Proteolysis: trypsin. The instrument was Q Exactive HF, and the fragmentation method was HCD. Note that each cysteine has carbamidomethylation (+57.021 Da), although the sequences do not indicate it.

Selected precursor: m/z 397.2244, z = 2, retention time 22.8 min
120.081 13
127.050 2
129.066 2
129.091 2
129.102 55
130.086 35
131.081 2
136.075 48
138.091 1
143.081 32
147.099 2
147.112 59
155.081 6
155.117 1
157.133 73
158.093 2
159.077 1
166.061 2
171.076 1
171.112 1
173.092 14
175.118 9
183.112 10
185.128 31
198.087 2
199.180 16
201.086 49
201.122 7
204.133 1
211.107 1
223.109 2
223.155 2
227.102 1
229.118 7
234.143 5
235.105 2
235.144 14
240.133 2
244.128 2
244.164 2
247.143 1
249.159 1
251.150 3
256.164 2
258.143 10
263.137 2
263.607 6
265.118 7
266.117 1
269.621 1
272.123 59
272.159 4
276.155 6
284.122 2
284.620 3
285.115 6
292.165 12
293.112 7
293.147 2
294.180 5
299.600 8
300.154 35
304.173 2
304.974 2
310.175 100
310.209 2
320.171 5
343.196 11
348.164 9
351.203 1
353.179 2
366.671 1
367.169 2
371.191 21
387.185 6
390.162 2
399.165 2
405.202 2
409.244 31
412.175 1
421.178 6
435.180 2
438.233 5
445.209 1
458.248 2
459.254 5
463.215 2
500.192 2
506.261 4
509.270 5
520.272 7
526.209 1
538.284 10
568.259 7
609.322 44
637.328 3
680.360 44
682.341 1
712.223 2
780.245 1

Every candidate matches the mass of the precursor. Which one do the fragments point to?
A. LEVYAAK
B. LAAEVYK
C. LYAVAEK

B. b and y ion matches: 2 for A, 8 for B and 3 for C.

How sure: confident
Fragment annotation: 129.102 y1-18, 130.086 y1-17, 136.075 imm. Y, 143.081 int AA, 147.112 y1, 157.133 a2, 173.092 int AE-28, 185.128 b2, 201.086 int AE, 201.122 int EV-28, 211.107 int EV-18, 229.118 int EV, 235.144 int VY-28, 256.164 b3, 263.137 int VY, 272.123 int AAE, 292.165 y2-18, 293.147 y2-17, 300.154 int AEV, 310.175 y2, 371.191 int AAEV, 409.244 y3, 463.215 int AEVY, 520.272 y4-18, 538.284 y4, 609.322 y5, 680.360 y6